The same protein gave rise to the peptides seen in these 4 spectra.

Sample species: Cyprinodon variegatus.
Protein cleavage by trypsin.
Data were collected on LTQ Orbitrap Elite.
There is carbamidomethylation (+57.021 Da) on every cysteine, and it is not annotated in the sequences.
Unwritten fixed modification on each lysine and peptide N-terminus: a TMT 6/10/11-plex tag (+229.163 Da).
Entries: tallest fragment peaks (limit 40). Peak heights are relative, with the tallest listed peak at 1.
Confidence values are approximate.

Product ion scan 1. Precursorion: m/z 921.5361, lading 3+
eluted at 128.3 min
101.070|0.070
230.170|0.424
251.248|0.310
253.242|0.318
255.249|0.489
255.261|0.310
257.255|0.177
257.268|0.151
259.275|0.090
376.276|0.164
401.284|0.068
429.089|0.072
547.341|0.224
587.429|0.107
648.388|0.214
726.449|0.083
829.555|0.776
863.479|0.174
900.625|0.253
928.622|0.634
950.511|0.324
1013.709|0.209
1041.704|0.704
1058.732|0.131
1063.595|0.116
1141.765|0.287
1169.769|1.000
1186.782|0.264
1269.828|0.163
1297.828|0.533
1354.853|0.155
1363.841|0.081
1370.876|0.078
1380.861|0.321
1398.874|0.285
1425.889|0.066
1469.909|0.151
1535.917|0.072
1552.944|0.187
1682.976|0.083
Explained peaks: 376.276 y1+, 547.341 y3+, 648.388 y4+, 863.479 y6+, 950.511 y7+, 1063.595 y8+, 587.429 b1+, 829.555 b3+, 928.622 b4+, 1041.704 b5+, 1169.769 b6+, 1297.828 b7+, 1398.874 b8+, 1469.909 b9+, 1380.861 b8-H2O+, 726.449 b9-H2O++, 1552.944 b10-H2O+, 1682.976 b11-NH3+, 900.625 a4+, 1013.709 a5+, 1141.765 a6+, 1269.828 a7+, 1370.876 a8+, 101.070 immonium Q, 230.170 intact tag
Candidate sequences: {"KLEVLQQTATEISSQTGNK": "very strong"}

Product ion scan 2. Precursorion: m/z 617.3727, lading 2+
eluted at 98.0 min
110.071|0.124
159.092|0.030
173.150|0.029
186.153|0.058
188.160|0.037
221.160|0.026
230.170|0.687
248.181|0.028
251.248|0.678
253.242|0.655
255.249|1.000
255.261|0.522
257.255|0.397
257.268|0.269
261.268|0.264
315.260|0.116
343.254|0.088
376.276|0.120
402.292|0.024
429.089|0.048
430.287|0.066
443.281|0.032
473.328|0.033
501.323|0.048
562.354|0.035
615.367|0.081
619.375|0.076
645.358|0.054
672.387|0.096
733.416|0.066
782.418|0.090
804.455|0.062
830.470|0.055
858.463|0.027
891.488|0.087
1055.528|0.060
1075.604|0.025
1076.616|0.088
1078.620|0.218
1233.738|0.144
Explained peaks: 376.276 y1+, 562.354 y2+, 619.375 y3+, 733.416 y4+, 804.455 y5+, 891.488 y6+, 343.254 b1+, 430.287 b2+, 501.323 b3+, 615.367 b4+, 672.387 b5+, 858.463 b6+, 315.260 a1+, 402.292 a2+, 473.328 a3+, 830.470 a6+, 1233.738 precursor+, 159.092 immonium W, 230.170 intact tag
Candidate sequences: {"LSANGWK": "very strong"}

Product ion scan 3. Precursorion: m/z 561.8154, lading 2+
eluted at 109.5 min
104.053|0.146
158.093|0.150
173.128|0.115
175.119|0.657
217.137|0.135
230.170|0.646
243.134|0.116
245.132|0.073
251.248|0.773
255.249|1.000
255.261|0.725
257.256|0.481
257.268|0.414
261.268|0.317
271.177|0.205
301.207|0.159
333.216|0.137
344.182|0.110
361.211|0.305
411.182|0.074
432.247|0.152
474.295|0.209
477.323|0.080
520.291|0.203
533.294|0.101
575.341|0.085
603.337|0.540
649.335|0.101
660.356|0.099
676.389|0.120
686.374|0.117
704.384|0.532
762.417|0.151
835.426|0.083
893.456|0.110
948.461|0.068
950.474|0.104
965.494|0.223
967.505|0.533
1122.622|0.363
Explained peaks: 175.119 y1+, 520.291 y4+, 649.335 y5+, 762.417 y6+, 361.211 b1+, 474.295 b2+, 603.337 b3+, 704.384 b4+, 835.426 b5+, 158.093 y1-NH3+, 271.177 y2-NH3+, 686.374 b4-H2O+, 333.216 a1+, 575.341 a3+, 676.389 a4+, 1122.622 precursor+, 344.182 int LET, 104.053 immonium M, 230.170 intact tag
Candidate sequences: {"MLETMIR": "very strong"}

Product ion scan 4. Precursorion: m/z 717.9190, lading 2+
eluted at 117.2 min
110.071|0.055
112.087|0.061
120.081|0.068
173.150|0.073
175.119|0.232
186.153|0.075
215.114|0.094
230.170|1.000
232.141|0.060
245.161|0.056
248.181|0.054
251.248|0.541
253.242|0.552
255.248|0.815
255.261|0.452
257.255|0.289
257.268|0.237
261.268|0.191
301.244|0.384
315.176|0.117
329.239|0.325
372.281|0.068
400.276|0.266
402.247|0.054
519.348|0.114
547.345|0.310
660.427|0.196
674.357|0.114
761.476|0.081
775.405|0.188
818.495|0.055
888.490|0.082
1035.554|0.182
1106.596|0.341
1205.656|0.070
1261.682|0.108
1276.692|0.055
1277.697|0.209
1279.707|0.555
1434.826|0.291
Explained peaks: 175.119 y1+, 232.141 y2+, 402.247 y4+, 674.357 y8+, 775.405 y9+, 888.490 y10+, 1035.554 y11+, 1106.596 y12+, 329.239 b1+, 400.276 b2+, 547.345 b3+, 660.427 b4+, 761.476 b5+, 818.495 b6+, 215.114 y2-NH3+, 301.244 a1+, 372.281 a2+, 519.348 a3+, 1434.826 precursor+, 112.087 immonium R-NH3, 120.081 immonium F, 230.170 intact tag
Candidate sequences: {"VAFITGGGTGLGR": "very strong"}

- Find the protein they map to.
  2,4-dienoyl-CoA reductase [(3E)-enoyl-CoA-producing], mitochondrial (A0A3Q2GQQ0).

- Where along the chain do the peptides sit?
  VAFITGGGTGLGR (75-87), KLEVLQQTATEISSQTGNK (106-124), LSANGWK (170-176), MLETMIR (338-344).

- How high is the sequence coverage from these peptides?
  The coverage comes to 46 of 349 residues, or 13%.